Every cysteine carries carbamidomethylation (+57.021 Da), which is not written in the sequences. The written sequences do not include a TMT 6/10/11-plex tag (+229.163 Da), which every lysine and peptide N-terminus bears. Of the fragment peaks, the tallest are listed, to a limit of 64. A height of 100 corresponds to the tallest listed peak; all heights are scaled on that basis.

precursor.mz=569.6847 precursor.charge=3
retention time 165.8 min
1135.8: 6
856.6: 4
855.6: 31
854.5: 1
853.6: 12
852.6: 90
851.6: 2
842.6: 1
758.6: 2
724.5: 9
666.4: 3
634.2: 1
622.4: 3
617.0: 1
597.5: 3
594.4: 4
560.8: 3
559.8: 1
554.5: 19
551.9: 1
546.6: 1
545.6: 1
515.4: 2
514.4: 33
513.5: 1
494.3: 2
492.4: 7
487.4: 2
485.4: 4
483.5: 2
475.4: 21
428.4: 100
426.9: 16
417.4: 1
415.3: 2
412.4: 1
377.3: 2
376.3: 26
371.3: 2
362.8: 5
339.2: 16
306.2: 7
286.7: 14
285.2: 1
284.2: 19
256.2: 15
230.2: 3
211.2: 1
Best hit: NGIPIQPWPVK (prob. 99%)
Calculated mass: 1706.0285 Da; Mass error: +2.2 ppm; Explained intensity: 82%; Backbone bonds with an ion: 8 of 10; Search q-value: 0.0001; Source protein: 2'-5'-oligoadenylate synthase 3 (OAS3, Q9Y6K5); Position in protein: 1074-1084; Species: Homo sapiens; Order not shown by the fragments: N1-I3
Fragment matches:
286.7	y3 2+
306.2	b4 2+
362.8	b5 2+
376.3	y1
377.3	y1 isotope
426.9	b6 2+
428.4	y5 2+
475.4	y2
492.4	y6 2+
514.4	b3
515.4	b3 isotope
554.5	y3-H2O
594.4	b4-NH3
597.5	y8 2+
666.4	b10 2+
724.5	b5
758.6	y4
852.6	b6
853.6	b6 isotope
855.6	y5
856.6	y5 isotope
1135.8	b8

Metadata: The sample comes from Homo sapiens. Experimental condition: run type: fraction series; strain: Jurkat; material: cells; health: T-cell acute lymphoblastic leukemia cell line; time: 4 hours; tmt channels: vehicle (DMSO) x3, ALV1 1 µM, ALV2 1 µM; fraction: 19. Digestion was done with trypsin. Setup: Orbitrap Fusion Lumos, CID. Expect fragment mass errors of up to 0.5 m/z.